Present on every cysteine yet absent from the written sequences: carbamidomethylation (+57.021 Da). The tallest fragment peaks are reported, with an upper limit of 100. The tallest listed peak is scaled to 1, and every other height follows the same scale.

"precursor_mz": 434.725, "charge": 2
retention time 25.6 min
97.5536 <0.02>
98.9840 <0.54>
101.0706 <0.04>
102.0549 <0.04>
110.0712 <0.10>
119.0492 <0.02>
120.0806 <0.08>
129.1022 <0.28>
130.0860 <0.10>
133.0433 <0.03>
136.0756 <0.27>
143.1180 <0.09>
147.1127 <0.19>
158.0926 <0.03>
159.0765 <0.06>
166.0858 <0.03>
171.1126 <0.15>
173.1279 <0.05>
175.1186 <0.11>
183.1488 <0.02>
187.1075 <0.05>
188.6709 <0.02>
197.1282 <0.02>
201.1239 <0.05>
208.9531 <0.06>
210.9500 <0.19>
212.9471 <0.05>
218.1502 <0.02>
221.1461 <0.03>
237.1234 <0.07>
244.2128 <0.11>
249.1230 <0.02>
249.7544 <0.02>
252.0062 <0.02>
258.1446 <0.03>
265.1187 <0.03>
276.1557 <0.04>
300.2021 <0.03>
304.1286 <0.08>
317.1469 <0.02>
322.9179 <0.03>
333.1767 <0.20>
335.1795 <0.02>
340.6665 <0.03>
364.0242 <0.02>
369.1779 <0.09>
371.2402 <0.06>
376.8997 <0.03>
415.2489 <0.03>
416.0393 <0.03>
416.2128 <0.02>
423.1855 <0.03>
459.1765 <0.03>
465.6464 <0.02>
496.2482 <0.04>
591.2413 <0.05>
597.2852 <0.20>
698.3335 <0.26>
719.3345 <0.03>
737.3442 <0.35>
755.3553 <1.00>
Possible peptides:
  IGTYTGEK [99%]
Chemical formula: C38H61N9O14 | Calculated monoisotopic mass: 867.4338 Da | Backbone bonds with an ion: 6 of 7 | Taxon: Entamoeba histolytica
Annotation: 102.0549: E immonium; 129.1022: y(1)-H2O; 130.0860: y(1)-NH3; 136.0756: Y immonium; 143.1180: a(2); 147.1127: y(1); 159.0765: internal-GT; 171.1126: b(2); 237.1234: internal-TY-CO; 258.1446: y(2)-H2O; 265.1187: internal-TY; 276.1557: y(2); 333.1767: y(3); 340.6665: y(6)-H2O++; 369.1779: y(7)-H2O++; 416.2128: y(4)-H2O; 423.1855: internal-GTYT; 597.2852: y(5); 698.3335: y(6); 737.3442: y(7)-H2O; 755.3553: y(7)

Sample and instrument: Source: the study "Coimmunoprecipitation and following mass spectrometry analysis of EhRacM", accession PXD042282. The specimen is from Entamoeba histolytica HM-1:IMSS. The sample: strain: HM-1:IMSS; material: trophozoites; genotype: HA-EhRacM overexpression; treatment: DSP crosslinking; medium: BIS medium; extract: anti-HA co-immunoprecipitation eluate. The protease used was trypsin. Acquired on Orbitrap Fusion Lumos.